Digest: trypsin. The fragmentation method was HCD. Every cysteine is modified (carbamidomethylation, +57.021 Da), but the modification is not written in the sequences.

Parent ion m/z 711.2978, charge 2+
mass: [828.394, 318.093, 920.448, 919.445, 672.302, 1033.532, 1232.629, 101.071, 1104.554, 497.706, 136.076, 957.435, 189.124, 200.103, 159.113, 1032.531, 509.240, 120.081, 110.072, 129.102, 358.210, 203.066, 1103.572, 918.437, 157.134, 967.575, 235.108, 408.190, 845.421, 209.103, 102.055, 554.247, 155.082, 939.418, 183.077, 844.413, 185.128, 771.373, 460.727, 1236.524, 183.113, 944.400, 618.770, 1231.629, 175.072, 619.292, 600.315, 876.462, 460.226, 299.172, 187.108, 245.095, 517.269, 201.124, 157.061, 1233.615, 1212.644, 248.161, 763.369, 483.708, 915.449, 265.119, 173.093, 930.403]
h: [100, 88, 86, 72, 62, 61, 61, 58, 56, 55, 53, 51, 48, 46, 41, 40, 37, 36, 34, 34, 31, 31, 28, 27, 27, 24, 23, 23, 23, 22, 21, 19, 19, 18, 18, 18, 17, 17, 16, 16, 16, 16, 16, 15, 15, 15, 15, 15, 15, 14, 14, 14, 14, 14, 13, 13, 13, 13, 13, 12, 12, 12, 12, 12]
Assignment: SDDFEGVYTCTK
Posterior probability: 99%
Alternative assignments: nothing close
Calculated mass: 1420.5817 Da
Error: -0.4 ppm
Matched intensity: 32%
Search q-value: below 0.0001
Measured neutral mass: 1420.581 Da
Order not shown by the fragments: S1-D2, T11-K12
Fragment annotation:
- y7, 828.394
- b3, 318.093
- y5, 672.302
- Imm-Y, 136.076
- y8, 957.435
- y4, 509.240
- Imm-F, 120.081
- y1-H2O, 129.102
- b2, 203.066
- y3, 408.190
- Imm-E, 102.055
- y8-H2O, 939.418
- y6, 771.373
- a2, 175.072
- y2, 248.161